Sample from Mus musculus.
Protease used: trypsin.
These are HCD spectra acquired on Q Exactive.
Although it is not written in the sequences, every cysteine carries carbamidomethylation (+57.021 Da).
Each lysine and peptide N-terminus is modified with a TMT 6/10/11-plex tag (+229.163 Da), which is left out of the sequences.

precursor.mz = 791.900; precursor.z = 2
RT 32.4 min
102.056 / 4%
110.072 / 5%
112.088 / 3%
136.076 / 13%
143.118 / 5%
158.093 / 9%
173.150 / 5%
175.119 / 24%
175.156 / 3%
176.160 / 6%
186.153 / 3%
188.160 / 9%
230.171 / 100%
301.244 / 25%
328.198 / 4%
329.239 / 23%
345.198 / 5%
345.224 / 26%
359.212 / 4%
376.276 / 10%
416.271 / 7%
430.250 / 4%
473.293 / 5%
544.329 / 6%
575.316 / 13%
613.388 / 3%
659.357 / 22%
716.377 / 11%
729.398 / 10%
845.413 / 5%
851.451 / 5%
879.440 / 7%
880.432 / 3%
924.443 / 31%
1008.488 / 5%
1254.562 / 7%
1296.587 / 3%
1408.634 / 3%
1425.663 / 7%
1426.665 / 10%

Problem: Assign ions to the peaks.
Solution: 175.119 y_1 +R, 345.224 y_3 +GI, 575.316 y_5 +TE, 924.443 y_8 +GYE, 1254.562 y_12, 329.239 b_1 +V, 416.271 b_2 +S, 473.293 b_3 +G, 544.329 b_4 +A, 659.357 b_5 +D, 716.377 b_6 +G, 879.440 b_7 +Y, 1008.488 b_8 +E, 158.093 y_1-NH3, 328.198 y_3-NH3, 301.244 a_1, 851.451 a_7, 102.056 imm(E), 112.088 imm(R-NH3), 136.076 imm(Y), 230.171 cleaved tag

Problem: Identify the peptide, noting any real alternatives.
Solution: VSGADGYETEGIR (high, 99%)